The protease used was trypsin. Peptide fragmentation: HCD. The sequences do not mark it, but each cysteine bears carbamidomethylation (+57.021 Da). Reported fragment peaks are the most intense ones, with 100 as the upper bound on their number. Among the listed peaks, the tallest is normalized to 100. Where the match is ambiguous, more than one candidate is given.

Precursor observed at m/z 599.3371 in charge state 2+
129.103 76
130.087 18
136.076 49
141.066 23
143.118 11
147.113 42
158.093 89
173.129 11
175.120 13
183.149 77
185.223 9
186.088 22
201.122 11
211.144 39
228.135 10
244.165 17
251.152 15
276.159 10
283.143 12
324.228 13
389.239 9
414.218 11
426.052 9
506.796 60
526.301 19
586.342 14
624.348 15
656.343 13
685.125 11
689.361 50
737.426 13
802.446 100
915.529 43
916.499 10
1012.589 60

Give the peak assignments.
y1+ at 147.113, y2+ at 276.159, y3+ at 389.239, y4+ at 526.301, y5+ at 689.361, y6+ at 802.446, y7+ at 915.529, y8+ at 1012.589, y8++ at 506.796, b2+ at 186.088, b3+ at 283.143, y1-H2O+ at 129.103, y1-NH3+ at 130.087, a2+ at 158.093, internal PI-CO at 183.149, internal PI at 211.144, internal HL at 251.152, internal PII at 324.228, internal IYH at 414.218, internal PIIYH at 624.348, imm(Y) at 136.076

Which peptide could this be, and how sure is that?
1. NAPIIYHLEK (confidence 99%)